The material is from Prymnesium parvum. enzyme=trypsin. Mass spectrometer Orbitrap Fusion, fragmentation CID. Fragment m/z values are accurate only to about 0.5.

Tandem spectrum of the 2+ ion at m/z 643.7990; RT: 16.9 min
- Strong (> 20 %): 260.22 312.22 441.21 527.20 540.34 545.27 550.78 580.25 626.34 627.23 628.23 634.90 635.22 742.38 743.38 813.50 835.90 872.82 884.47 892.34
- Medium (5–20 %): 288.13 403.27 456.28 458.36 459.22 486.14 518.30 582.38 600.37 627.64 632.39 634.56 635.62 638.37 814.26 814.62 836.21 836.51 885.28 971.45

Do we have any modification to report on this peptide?
Negative.

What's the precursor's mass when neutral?
It comes to 1285.583 Da, via (m/z − 1.00728) × 2.

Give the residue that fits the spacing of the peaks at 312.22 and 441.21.
The separation is 128.99, consistent with glutamate (E) at residue mass 129.04.

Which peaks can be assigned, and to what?
312.22 (y2 +HR) | 441.21 (y3 +E) | 540.34 (y4 +V) | 742.38 (y6 +TT) | 813.50 (y7 +A) | 884.47 (y8 +A) | 550.78 (y10 2+ +SE) | 403.27 (b4) | 545.27 (b6 +AA) | 456.28 (b5-H2O) | 527.20 (b6-H2O) | 634.90 (precursor-H2O 2+) | 743.38 (y6 isotope) | 885.28 (y8 isotope)

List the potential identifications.
1) GESEAATTVEHR 99%

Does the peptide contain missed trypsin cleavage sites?
None.

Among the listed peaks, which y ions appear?
y2, y3, y4, y6, y7, y8 and y10.

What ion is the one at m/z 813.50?
m/z 813.50 is y7: the last 7 residues (ATTVEHR), charge 1+.